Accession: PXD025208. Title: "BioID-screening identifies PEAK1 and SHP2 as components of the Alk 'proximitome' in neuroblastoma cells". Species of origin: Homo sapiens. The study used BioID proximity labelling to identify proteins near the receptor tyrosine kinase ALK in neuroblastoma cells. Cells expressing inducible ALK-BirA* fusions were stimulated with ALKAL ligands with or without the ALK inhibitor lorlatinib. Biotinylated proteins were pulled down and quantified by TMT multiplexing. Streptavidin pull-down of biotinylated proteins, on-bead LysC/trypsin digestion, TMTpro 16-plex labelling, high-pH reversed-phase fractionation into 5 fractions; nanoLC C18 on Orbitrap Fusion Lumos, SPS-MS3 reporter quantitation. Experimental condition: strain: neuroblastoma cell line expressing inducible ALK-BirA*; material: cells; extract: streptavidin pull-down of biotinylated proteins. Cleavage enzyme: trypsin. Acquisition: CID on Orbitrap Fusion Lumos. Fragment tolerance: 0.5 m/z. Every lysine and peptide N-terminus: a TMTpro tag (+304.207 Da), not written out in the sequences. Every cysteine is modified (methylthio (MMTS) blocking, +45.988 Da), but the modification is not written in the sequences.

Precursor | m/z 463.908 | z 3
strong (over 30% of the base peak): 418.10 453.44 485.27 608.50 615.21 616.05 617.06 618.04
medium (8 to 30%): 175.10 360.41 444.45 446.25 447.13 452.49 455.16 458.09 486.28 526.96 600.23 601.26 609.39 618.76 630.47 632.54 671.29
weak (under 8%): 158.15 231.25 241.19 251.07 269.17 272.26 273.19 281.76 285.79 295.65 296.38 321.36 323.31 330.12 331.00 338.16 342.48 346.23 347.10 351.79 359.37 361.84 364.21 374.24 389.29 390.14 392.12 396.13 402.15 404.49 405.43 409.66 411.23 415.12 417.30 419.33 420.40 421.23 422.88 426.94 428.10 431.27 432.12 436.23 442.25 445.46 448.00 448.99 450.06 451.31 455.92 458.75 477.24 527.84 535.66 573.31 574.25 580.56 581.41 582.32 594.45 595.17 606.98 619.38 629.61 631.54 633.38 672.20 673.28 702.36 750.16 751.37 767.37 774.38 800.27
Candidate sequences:
- REEADFYR, probability 0.99
PTMs: only the fixed ones
Elemental formula: C55[13C]7H93N15[15N]2O19
Calculated mass: 1388.7009 Da
Intensity explained: 33%
Bond coverage: 6 of 7
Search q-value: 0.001
Peak labels:
- 175.10: y1
- 338.16: y2
- 485.27: y3
- 600.23: y4
- 671.29: y5
- 800.27: y6
- 360.41: b3²⁺
- 453.44: b5²⁺
- 526.96: b6²⁺
- 608.50: b7²⁺
- 444.45: b5-H2O²⁺
- 458.09: precursor-H2O³⁺
- 486.28: y3 isotope
- 672.20: y5 isotope